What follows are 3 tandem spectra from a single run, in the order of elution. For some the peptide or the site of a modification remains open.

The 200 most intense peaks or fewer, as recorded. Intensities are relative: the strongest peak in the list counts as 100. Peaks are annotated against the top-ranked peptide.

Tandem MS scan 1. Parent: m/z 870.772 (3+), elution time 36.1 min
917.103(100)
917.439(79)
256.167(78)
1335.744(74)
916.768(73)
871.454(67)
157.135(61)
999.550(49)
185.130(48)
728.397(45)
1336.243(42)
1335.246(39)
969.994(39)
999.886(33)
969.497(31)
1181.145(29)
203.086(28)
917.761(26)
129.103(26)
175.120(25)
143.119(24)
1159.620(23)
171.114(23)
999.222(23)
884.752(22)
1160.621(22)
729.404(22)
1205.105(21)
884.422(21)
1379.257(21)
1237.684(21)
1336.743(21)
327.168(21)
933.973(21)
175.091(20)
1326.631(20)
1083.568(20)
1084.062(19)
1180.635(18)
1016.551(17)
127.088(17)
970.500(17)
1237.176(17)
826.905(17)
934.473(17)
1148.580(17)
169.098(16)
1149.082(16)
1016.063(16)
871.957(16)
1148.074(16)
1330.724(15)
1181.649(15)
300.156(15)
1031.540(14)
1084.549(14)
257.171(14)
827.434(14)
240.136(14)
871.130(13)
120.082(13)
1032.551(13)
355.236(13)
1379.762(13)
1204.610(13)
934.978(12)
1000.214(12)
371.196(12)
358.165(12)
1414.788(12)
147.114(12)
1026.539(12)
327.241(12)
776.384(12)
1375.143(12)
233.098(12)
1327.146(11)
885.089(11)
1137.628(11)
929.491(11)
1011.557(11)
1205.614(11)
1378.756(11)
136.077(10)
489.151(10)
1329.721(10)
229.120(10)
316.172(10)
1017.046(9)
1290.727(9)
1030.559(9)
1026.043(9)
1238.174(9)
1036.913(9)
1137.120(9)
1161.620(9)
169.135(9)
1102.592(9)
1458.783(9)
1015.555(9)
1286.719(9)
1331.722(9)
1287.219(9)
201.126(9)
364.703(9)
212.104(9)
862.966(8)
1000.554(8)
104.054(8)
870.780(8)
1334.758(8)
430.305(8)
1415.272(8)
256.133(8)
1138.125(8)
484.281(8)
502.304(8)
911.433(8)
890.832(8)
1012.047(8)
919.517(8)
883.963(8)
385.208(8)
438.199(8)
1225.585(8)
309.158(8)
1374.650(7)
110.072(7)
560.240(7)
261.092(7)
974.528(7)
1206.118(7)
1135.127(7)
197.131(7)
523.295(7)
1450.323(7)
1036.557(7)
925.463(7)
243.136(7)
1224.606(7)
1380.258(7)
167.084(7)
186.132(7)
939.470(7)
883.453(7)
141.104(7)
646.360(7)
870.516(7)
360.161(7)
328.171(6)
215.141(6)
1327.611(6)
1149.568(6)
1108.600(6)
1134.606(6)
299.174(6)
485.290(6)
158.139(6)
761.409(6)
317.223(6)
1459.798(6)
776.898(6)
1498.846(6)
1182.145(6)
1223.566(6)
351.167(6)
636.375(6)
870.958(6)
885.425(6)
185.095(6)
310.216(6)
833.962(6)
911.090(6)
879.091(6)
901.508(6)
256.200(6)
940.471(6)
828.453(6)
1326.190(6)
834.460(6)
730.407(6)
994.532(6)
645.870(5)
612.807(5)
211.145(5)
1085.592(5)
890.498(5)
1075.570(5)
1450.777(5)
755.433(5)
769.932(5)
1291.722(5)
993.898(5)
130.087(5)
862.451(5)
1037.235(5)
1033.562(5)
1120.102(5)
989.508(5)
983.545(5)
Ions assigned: -
Top candidate: no peptide assigned
Precursor neutral mass: 2609.294 Da
Several fragments fit a peptide of similar m/z: AIAVEPAASPVLSGGKPGPHAIQGIGAGFVPEVLDR [z=4] - 175.12 is y1, 185.13 is b2, 256.17 is b3, 355.24 is b4, 728.40 is y6, 974.53 is y8, 1102.59 is y10, 1329.72 is y13

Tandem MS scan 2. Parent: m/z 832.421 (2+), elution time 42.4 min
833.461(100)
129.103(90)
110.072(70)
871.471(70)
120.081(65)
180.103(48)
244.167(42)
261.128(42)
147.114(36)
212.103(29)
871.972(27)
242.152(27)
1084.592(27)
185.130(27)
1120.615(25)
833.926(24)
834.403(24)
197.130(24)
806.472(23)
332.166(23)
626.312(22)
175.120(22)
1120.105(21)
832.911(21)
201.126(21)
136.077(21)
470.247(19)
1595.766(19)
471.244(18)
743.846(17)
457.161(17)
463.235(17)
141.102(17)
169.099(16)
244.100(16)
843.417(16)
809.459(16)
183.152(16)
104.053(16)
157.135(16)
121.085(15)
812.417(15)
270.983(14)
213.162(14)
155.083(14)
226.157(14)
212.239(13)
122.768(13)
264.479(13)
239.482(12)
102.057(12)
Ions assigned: -
Top candidate: none found
Precursor neutral mass: 1662.827 Da

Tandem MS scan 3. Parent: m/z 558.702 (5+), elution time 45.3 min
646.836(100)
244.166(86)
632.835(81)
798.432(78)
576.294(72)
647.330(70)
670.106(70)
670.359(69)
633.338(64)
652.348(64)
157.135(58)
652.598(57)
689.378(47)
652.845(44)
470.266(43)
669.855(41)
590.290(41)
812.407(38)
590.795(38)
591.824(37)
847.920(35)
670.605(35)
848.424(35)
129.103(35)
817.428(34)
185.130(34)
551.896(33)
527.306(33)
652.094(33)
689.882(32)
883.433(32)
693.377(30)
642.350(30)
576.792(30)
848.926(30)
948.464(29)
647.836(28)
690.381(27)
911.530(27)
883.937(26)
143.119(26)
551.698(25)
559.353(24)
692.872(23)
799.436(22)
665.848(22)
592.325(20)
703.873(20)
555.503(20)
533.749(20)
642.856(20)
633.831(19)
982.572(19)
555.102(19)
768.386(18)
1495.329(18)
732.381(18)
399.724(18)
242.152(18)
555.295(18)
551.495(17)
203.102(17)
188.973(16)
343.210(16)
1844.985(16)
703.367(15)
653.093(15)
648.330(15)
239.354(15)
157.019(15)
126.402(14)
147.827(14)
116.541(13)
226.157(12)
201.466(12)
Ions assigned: -
Top candidate: no peptide assigned
Precursor neutral mass: 2788.474 Da

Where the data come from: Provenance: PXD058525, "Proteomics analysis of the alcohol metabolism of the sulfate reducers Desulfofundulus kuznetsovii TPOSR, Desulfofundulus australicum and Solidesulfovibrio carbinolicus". The sample: material: cells; genotype: wild type; treatment: electron donor: methanol; dose: 20 mM; medium: sulfate basal medium with cobalt and vitamin B12; time: mid-exponential phase. The peptides result from digestion with trypsin. Recorded with HCD fragmentation (instrument: Orbitrap Exploris 480).